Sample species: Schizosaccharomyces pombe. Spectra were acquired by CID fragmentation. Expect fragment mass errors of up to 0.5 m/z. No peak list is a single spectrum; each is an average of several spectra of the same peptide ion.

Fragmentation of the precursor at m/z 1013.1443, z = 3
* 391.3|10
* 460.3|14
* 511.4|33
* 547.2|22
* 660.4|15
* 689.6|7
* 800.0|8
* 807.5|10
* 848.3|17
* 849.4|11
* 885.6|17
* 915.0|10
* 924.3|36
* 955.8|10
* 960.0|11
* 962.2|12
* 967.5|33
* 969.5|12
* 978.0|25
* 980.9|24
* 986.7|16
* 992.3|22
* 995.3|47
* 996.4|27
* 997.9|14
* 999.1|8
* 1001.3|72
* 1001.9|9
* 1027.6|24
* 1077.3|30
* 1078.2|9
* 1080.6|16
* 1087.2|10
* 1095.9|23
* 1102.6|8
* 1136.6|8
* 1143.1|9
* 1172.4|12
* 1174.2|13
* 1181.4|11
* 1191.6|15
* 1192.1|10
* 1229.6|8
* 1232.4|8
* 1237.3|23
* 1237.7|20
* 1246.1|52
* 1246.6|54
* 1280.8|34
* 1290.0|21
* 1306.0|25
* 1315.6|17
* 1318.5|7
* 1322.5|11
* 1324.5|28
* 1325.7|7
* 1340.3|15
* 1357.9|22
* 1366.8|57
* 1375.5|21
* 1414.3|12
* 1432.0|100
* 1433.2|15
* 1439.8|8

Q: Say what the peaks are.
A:
1432.0	b26(2+)
1366.8	b25-18(2+)
1246.1	b22(2+)
924.3	y16(2+)
1280.8	b23-18(2+)
967.5	y8
1077.3	b10
1324.5	y23(2+)
980.9	y17(2+)
1095.9	y19(2+)
547.2	y5
1290.0	b23(2+)
1375.5	b25(2+)
848.3	b8
885.6	b16(2+)
1080.6	y9
1191.6	b11
1340.3	b24(2+)
660.4	y6
460.3	y4
962.2	b9
849.4	b8 M+1
1181.4	y10
391.3	b4
915.0	y16-18(2+)
807.5	y7
1078.2	b10 M+1
800.0	b14(2+)
1439.8	y13

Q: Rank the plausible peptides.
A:
* VSGFPFNVNDNPM[Oxidation]YNGSTLC[Carbamidomethyl]FLSTALR (confidence 99%)

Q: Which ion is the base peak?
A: The identity of the m/z 1432.0 peak is b26(2+): the first 26 residues (VSGFPFNVNDNPMYNGSTLCFLSTAL), charge 2+.

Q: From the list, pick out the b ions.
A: b4, b8, b9, b10, b11, b14, b16, b22, b23, b24, b25 and b26.

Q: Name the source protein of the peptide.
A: Phosphatidyl-N-methylethanolamine N-methyltransferase (cho1, O74827), residues 126 to 152.